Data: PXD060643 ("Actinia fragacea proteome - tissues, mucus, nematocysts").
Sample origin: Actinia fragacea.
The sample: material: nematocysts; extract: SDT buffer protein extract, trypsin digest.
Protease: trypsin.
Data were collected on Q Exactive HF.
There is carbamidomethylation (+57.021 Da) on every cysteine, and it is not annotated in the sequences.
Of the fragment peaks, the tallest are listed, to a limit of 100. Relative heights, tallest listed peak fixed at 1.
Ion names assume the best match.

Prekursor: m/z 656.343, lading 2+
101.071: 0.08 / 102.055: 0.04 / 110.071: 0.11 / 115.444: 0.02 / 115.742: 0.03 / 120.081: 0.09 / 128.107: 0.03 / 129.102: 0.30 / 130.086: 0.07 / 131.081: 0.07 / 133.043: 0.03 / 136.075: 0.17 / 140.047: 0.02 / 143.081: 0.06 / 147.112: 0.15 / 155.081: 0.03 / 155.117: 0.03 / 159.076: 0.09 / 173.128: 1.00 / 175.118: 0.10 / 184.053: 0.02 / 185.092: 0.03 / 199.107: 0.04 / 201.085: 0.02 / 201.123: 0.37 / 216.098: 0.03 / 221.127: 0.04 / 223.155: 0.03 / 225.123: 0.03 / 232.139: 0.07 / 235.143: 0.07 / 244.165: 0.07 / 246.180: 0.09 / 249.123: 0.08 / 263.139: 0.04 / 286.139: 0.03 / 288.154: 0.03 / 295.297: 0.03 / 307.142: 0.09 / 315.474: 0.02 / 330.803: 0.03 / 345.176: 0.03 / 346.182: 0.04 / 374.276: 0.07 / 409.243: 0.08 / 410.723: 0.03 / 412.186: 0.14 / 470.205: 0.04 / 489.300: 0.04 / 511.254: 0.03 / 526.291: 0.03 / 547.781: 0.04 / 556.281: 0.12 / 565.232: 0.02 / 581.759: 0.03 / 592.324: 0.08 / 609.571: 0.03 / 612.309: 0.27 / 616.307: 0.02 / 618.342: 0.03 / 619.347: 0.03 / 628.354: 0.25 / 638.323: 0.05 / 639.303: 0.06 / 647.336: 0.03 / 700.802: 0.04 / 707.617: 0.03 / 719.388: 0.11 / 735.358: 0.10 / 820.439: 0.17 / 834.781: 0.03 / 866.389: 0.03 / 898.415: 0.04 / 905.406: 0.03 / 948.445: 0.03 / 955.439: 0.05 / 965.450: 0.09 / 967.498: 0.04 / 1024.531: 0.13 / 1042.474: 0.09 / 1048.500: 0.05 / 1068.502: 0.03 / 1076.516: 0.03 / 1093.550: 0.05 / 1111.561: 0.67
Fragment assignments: y1 +K = 147.11, y2 +V = 246.18, y3 +K = 374.28, y4 +D = 489.30, y5 +E = 618.34, y6 +T = 719.39, y7 +T = 820.44, y7++ = 410.72, y8 +F = 967.50, y9 +G = 1024.53, y10 +S = 1111.56, y10++ = 556.28, b2 +TV = 201.12, b3 +S = 288.15, b4 +G = 345.18, y1-H2O = 129.10, y1-NH3 = 130.09, y10-H2O = 1093.55, b10-H2O = 1048.50, a2 = 173.13, p-H2O++ = 647.34, FT-CO internal = 221.13, FT internal = 249.12, immonium E = 102.06, immonium F = 120.08
Ranked matches:
- TVSGFTTEDKVK (99%)
Modified residues: none; Molecular formula: C57H94N14O21; Share of listed intensity explained: 53%; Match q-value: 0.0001; Measured neutral mass: 1310.671 Da; Stretches of unproven order: T1-V2